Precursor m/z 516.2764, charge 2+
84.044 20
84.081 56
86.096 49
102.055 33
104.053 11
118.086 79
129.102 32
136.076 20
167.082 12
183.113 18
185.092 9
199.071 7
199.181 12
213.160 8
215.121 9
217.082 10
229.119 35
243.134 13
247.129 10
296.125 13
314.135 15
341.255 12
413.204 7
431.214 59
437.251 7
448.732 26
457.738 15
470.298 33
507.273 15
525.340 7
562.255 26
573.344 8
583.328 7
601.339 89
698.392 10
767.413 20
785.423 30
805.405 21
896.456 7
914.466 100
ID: KVLEMPSEV, very strong
PTMs: none | Formula: C45H78N10O15S | Mass error: +1.3 ppm | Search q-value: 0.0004 | Precursor neutral mass: 1030.538 Da | Order not shown by the fragments: K1-L3
Peak annotations:
118.086: y_1
247.129: y_2
431.214: y_4
562.255: y_5
341.255: b_3
470.298: b_4
601.339: b_5
698.392: b_6
785.423: b_7
914.466: b_8
457.738: b_8²⁺
229.119: y_2-H2O
413.204: y_4-H2O
583.328: b_5-H2O
767.413: b_7-H2O
896.456: b_8-H2O
448.732: b_8-H2O²⁺
573.344: a_5
507.273: precursor-H2O²⁺
167.082: internal-PS-H2O
185.092: internal-PS
199.071: internal-SE-H2O
213.160: internal-VL
217.082: internal-SE
243.134: internal-LE
296.125: internal-PSE-H2O
314.135: internal-PSE
84.044: Imm-E-H2O
84.081: Imm-K-NH3
86.096: Imm-L/I
102.055: Imm-E
104.053: Imm-M

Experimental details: The biological source of the sample is Homo sapiens. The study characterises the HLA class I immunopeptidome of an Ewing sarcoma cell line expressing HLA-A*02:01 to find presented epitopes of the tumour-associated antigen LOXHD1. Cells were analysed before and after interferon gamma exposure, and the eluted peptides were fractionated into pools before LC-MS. The sample: run type: fraction series; strain: SK-N-MC expressing HLA-A*02:01; material: cells; health: Ewing sarcoma; treatment: interferon gamma; dose: 100 IU/mL; time: 24 h; extract: HLA class I peptides (bb7.2 immunoprecipitation); fraction: 8. The peptides were measured without protease digestion. Instrument used: Orbitrap Fusion. Fragmentation used: HCD.